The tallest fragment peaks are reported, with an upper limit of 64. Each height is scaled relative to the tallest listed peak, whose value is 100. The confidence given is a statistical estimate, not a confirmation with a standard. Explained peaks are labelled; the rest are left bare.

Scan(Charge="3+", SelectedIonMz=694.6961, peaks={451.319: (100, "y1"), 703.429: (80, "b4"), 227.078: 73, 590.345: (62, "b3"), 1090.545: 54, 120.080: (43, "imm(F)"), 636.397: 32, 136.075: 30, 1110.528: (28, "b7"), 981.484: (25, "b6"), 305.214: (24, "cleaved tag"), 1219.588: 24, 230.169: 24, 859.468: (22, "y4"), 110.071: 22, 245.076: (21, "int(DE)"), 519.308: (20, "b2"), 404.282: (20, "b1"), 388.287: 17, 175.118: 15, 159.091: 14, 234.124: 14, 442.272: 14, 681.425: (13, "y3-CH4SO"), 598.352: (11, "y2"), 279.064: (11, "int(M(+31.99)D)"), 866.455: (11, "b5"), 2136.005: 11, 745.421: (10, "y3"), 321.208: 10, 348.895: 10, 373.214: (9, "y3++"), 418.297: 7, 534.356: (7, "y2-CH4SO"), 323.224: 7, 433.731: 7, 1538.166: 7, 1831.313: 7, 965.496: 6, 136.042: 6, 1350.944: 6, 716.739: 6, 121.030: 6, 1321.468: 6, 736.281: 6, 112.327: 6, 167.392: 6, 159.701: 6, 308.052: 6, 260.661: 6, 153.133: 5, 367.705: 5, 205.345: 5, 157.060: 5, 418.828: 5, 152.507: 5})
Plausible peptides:
1) (+304.21)-VDALM(+31.99)DEINFM(+15.99)K(+304.21) [0.90]
Chemical formula: C78[13C]14H150N16[15N]4O29S2; Monoisotopic mass: 2081.0670 Da; Matched intensity: 51%; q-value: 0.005

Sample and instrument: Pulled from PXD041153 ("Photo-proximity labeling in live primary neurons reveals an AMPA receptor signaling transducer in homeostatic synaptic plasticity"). Organism of origin: Rattus norvegicus. The sample: material: primary neurons. The peptides come from proteins digested with trypsin. Source instrument: Orbitrap Exploris 480. Note that fragments of known charge are reported as if singly charged.